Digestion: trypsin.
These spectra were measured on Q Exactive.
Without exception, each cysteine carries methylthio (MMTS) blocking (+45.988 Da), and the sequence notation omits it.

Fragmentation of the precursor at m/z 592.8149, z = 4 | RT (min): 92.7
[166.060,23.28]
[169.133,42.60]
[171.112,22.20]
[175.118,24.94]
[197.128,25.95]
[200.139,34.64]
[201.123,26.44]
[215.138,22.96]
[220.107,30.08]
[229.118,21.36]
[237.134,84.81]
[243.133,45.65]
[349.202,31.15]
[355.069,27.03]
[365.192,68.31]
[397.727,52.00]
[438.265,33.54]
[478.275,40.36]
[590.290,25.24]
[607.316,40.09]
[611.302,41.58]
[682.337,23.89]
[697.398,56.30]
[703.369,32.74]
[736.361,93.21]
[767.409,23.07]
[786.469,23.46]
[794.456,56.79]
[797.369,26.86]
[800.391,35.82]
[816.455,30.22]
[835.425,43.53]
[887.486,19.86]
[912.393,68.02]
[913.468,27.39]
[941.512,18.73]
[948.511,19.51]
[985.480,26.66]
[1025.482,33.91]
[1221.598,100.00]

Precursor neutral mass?
In daltons, 2367.230, from (m/z − 1.00728) × 4.

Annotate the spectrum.
m/z 169.133: int PV-CO
m/z 197.128: int PV
m/z 200.139: int AK
m/z 201.123: int EV-CO
m/z 215.138: int IE-CO
m/z 229.118: int EV
m/z 237.134: b2
m/z 243.133: int IE
m/z 365.192: b3
m/z 438.265: y3
m/z 478.275: b4
m/z 590.290: b5-NH3
m/z 607.316: b5
m/z 611.302: y10++
m/z 682.337: y5
m/z 736.361: b6
m/z 767.409: y13++
m/z 797.369: y6
m/z 835.425: b7
m/z 912.393: y7
m/z 948.511: b8
m/z 1025.482: y8
m/z 1221.598: y10

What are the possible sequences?
VHQIEEVLAKPVIDDEDYKK
Certainty: very strong, 99%